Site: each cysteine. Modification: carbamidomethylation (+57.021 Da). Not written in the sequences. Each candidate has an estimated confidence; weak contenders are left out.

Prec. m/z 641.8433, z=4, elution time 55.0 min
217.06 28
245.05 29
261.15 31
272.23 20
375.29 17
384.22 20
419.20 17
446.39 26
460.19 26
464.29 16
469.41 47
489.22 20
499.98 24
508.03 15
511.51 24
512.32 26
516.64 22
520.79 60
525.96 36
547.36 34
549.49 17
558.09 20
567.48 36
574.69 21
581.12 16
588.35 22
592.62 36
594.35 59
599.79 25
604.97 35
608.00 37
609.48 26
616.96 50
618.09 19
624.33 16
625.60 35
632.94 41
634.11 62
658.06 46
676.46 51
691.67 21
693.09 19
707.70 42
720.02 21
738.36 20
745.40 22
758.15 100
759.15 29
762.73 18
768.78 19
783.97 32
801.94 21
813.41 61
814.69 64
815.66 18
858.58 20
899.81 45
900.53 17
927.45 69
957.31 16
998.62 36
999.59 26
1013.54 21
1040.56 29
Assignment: ENRDHN(+0.98)GIITVMGKPLSLVLDNK (confidence 0.90) or EN(+0.98)RDHNGIITVMGKPLSLVLDNK (confidence 0.05)
Too few site-determining ions to place the modification firmly.
Mods: deamidation on N6
Explained intensity: 35%
Bond coverage: 13 of 22
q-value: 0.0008
From protein: Ribosomal protein S9 (Tb08.28F14.630, Q57W62)
Protein positions: 325-347
Ion assignments for the first candidate: 261.15 [y2], 384.22 [b6++], 469.41 [b8++], 489.22 [y4], 525.96 [b9++], 581.12 [y16+++], 588.35 [y5], 592.62 [y11++], 624.33 [a5], 658.06 [y12++], 691.67 [b12++], 707.70 [y13++], 720.02 [b13++], 758.15 [y14++], 783.97 [b14++], 814.69 [y15++], 899.81 [y17++], 957.31 [y18++], 998.62 [y9], 999.59 [y9 13C]

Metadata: The specimen is from Trypanosoma brucei brucei TREU927. The sample: strain: TREU927; material: affinity-purified mitoribosomal small subunit assembly intermediate. The proteins had been digested by trypsin. Note that the instrument was LTQ Orbitrap Elite. Fragment masses are of low resolution, good to about 0.5 m/z.